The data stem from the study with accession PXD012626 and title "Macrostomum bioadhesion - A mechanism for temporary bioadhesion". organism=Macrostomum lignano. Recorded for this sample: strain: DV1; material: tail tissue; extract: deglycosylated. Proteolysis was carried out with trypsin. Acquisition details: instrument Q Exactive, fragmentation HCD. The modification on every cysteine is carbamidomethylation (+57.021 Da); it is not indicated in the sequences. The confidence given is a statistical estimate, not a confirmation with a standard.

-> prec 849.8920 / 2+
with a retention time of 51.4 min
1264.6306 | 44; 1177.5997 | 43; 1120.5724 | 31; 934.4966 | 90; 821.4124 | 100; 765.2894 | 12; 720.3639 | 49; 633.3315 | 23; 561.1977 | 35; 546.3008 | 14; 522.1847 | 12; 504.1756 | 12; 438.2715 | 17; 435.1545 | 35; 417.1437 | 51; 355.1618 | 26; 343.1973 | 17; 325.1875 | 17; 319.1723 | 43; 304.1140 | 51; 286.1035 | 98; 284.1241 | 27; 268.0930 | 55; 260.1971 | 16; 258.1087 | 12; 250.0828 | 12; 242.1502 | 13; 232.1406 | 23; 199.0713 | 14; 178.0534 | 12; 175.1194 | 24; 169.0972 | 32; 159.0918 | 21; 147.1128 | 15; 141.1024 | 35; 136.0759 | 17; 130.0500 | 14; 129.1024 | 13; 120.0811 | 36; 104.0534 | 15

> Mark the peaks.
175.1194 → y1 +R
232.1406 → y2 +G
319.1723 → y3 +S
546.3008 → y5 +NI
633.3315 → y6 +S
720.3639 → y7 +S
821.4124 → y8 +T
934.4966 → y9 +L
1120.5724 → y10 +W
1177.5997 → y11 +G
1264.6306 → y12 +S
130.0500 → b1 +[Acetyl]-S
304.1140 → b3 +SS
435.1545 → b4 +M
522.1847 → b5 +S
765.2894 → b7 +GW
199.0713 → b2-H2O
286.1035 → b3-H2O
417.1437 → b4-H2O
504.1756 → b5-H2O
561.1977 → b6-H2O
104.0534 → imm. M
159.0918 → imm. W

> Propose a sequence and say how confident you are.
- [Acetyl]-SSSMSGWLTSSNISGR (99%)